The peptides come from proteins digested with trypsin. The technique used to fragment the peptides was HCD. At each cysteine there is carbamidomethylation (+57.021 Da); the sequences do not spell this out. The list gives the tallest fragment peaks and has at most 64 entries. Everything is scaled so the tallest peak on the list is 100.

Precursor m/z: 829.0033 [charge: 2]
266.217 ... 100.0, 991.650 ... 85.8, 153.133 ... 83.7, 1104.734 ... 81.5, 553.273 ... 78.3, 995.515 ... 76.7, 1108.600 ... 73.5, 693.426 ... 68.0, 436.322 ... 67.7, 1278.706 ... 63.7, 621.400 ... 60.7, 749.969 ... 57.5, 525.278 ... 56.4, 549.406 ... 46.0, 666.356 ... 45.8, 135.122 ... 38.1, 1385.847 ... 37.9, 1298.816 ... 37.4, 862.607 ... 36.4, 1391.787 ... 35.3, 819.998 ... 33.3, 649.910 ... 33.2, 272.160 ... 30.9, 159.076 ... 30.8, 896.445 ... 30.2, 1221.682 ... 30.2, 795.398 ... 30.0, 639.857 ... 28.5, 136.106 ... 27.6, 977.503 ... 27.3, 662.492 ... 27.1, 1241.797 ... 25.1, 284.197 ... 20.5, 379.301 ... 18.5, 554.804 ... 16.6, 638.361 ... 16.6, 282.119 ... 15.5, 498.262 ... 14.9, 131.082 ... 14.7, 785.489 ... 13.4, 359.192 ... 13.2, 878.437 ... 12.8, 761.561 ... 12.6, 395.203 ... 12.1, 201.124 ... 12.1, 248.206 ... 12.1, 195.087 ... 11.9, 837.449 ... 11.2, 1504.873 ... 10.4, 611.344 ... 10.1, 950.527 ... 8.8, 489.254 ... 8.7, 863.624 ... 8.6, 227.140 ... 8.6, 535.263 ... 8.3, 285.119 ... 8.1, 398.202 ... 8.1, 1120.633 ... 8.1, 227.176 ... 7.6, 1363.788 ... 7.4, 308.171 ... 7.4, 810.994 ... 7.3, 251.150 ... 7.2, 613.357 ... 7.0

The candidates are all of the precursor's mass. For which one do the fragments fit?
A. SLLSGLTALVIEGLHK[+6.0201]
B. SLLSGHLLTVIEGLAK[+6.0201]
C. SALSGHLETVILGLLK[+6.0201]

Option C, SALSGHLETVILGLLK[+6.0201]. b and y ions matched to peaks: 4 for A, 4 for B and 36 for C.

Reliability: 99%
Peak assignments:
266.217 y2
991.650 y9
153.133 y1
1104.734 y10
553.273 b6
995.515 b10
1108.600 b11
693.426 y13²⁺
436.322 y4
1278.706 b13
621.400 y11²⁺
749.969 y14²⁺
525.278 a6
549.406 y5
666.356 b7
135.122 y1-H2O
1385.847 y13
1298.816 y12
862.607 y8
1391.787 b14
819.998 p-H2O²⁺
649.910 y12²⁺
272.160 b3
159.076 b2
896.445 b9
1221.682 b12
795.398 b8
639.857 b13²⁺
136.106 y1-NH3
977.503 b10-H2O
662.492 y6
1241.797 y11
284.197 internal ILG
379.301 y3
554.804 b11²⁺
638.361 a7
282.119 internal SGH
498.262 b10²⁺
131.082 a2
785.489 y15²⁺
359.192 b4
878.437 b9-H2O
761.561 y7
395.203 internal LSGH
201.124 internal LS
248.206 y2-H2O
195.087 internal GH
1504.873 b15
611.344 b12²⁺
489.254 b10-H2O²⁺
863.624 y8 13C
535.263 b6-H2O
398.202 b8²⁺
227.176 internal IL
1363.788 a14
308.171 internal GHL
251.150 internal HL